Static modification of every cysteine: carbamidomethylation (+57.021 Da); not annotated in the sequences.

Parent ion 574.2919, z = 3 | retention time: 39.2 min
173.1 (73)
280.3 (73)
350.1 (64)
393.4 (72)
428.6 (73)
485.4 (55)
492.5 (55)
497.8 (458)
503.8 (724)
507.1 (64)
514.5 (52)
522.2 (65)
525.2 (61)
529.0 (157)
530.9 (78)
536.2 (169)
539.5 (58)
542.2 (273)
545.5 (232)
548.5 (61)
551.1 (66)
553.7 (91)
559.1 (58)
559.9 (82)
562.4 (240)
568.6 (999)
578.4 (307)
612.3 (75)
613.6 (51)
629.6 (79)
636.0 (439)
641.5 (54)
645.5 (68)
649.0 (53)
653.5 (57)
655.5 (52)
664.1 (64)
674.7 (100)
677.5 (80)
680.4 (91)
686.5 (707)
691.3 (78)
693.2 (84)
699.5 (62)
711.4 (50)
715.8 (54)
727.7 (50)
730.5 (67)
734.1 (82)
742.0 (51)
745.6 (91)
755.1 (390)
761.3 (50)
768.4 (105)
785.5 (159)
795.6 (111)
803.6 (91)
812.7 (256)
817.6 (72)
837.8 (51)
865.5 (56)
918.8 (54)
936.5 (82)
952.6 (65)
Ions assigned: b3 (350.1), y8 2+ (485.4), y13 3+ (503.8), y9 2+ (529.0), y14 3+ or y4-NH3 (542.2), p-H2O 3+ (568.6), y10 2+ (578.4), y11 2+ (636.0), y12-H2O 2+ (677.5), y12 2+ (686.5), y13 2+ (755.1), y6-NH3 (768.4), y6 (785.5), y14-H2O 2+ (803.6), y14 2+ (812.7), b8 (865.5), b9 (936.5)
Peptide matches:
#1 PDHTDVSLAPEERVR (confidence 99%)
Calculated monoisotopic mass: 1719.8540 Da; Error: -0.1 ppm; Intensity explained: 55%; From protein: STAM-binding protein (STAMBP, A0A6J0SPN8); Position in protein: 2-16; Protein's organism: Pogona vitticeps; Measured neutral mass: 1719.854 Da

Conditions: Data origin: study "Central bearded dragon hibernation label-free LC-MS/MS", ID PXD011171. The sample material stems from Pogona vitticeps. Enzyme: trypsin. The instrument was Orbitrap Fusion Lumos. MS2 resolution: low (0.5 m/z tolerance).